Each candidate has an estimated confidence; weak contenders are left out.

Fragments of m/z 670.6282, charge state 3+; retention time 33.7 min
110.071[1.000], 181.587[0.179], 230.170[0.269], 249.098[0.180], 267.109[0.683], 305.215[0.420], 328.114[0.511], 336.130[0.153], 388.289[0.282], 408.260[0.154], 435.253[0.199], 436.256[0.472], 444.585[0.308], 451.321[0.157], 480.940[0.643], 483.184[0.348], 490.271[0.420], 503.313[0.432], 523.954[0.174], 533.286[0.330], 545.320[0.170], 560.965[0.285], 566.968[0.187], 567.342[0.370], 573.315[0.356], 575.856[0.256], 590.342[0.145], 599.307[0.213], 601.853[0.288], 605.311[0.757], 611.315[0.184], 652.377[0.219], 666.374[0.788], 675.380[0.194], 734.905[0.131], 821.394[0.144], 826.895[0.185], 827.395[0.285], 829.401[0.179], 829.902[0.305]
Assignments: 110.071 H immonium; 305.215 tag ion; 408.260 a1+; 436.256 b1+; 483.184 y4-H3PO4+; 503.313 b3++; 545.320 a2+; 567.342 b4++; 573.315 b2+; 601.853 b5-H3PO4++; 666.374 b6-H3PO4++; 734.905 b7-H3PO4++
Proposed sequence: [TMTpro]-MHK[TMTpro]QS[Phospho]EHET[Phospho]D (prob. 99%)
Monoisotopic mass: 2008.8612 Da; Precursor mass error: +0.8 ppm; Explained intensity: 38%; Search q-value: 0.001; Species: Plasmodium falciparum; Observed mass: 2008.863 Da

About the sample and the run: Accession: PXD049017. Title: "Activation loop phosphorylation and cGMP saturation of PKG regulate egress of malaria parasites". organism=Plasmodium falciparum 3D7. Sample conditions: strain: 3D7; material: schizonts; treatment: compound 2 for 2 h then washout for 15 min; extract: phosphopeptides (SMOAC TiO2 and Fe-NTA), high pH reversed-phase fraction; tmt mix: PKG-GFP control, pkg T695A and pkg T695E lines (rapamycin treated), 3 biological x 2 technical replicates; fraction: 4. Protein cleavage by trypsin. Tandem mass spectra were obtained on Orbitrap Eclipse by means of HCD fragmentation.